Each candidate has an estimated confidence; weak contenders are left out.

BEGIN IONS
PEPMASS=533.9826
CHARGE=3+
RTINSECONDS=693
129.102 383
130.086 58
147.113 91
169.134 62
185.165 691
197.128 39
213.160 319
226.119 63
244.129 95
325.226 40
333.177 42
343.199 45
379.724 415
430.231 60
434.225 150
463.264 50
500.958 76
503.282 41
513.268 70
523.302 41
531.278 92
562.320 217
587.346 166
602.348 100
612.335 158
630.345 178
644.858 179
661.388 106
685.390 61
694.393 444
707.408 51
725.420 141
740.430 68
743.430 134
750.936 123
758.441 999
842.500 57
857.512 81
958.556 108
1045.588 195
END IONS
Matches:
1. VIVDKSTVPVKTGEK - 0.99
PTMs: none; Elemental formula: C71H126N18O23; Calculated mass: 1598.9243 Da; Protein match: UDP-glucose 6-dehydrogenase (Amuc_1435, B2UKY4); Observed mass: 1598.926 Da; Order taken from the database: G13-E14
Peak identities:
  758.441 y7
  185.165 a2
  694.393 y13^2
  379.724 y7^2
  129.102 y1-18
  213.160 b2
  562.320 y5
  1045.588 y10
  644.858 y12^2
  587.346 y11^2
  612.335 internal-PVKTGE
  434.225 y4
  725.420 b7-18
  743.430 b7
  750.936 y14^2
  958.556 y9
  661.388 y6
  244.129 internal-DK
  147.113 y1
  857.512 y8
  500.958 y14^3
  740.430 y7-18
  169.134 internal-VP-28
  685.390 y13-18^2
  430.231 internal-VDKS
  130.086 y1-17
  842.500 b8
  463.264 y13^3
  343.199 internal-VDK
  333.177 y3
  523.302 y10^2
  325.226 internal-PVK
  197.128 internal-VP

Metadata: Material from Akkermansia muciniphila ATCC BAA-835 was analysed. Experimental condition: strain: MucT (ATCC BAA-835); material: cells; medium: basal medium; treatment: vehicle control; time: 21 h. Proteolytic enzyme: trypsin. The measurements used Orbitrap Exploris 480 as the mass spectrometer and HCD for fragmentation.